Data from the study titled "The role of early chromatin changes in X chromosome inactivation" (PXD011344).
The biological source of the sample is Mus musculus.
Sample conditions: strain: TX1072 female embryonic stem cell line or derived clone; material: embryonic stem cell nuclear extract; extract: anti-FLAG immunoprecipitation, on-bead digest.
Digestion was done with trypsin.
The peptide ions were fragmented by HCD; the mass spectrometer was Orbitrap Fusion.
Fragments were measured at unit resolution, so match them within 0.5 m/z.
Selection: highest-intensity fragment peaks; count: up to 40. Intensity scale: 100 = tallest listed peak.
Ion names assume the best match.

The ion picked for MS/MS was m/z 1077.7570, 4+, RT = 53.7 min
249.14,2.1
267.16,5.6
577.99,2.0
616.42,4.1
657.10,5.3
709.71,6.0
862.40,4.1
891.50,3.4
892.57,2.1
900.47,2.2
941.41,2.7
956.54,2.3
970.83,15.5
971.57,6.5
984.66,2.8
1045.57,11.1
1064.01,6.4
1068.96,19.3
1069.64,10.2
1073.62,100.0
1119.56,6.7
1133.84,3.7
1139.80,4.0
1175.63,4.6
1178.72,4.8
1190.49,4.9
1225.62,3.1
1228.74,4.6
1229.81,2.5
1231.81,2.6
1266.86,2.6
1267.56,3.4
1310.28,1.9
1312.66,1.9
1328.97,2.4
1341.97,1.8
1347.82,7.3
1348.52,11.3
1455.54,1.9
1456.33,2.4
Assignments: y6+ at 616.42 | y8+ at 891.50 | y12+ at 1175.63 | y13+ at 1312.66 | y13++ at 657.10 | y19++ at 984.66 | y23++ at 1228.74 | y27+++ at 970.83 | y31+++ at 1119.56 | y33+++ at 1190.49 | y35+++ at 1266.86 | y37+++ at 1328.97 | y38+++ at 1347.82 | b2+ at 267.16 | b11++ at 577.99 | b19++ at 1045.57 | b2-H2O+ at 249.14 | b12-H2O+ at 1267.56
Shortlist:
* EHGGETQNVSDMIPLDKTHSYSPLETQHGAGVFQPESAGR selected as M+1 (85%)
Modifications: none | Theoretical neutral mass: 4305.9985 Da | Source protein: Dystonin (Dst, Q91ZU6) | Residues: 2610-2649 | Protein's organism: Mus musculus | Neutral mass: 4306.999 Da (M+1 peak) | Residues the ladder does not order: E1-H2, G4-E5, T6-Q7, N8-V9, S10-D11, M12-I13, P14-K17, T18-H19, S20-Y21, S22-Q27, G29-V32, F33-Q34, P35-R40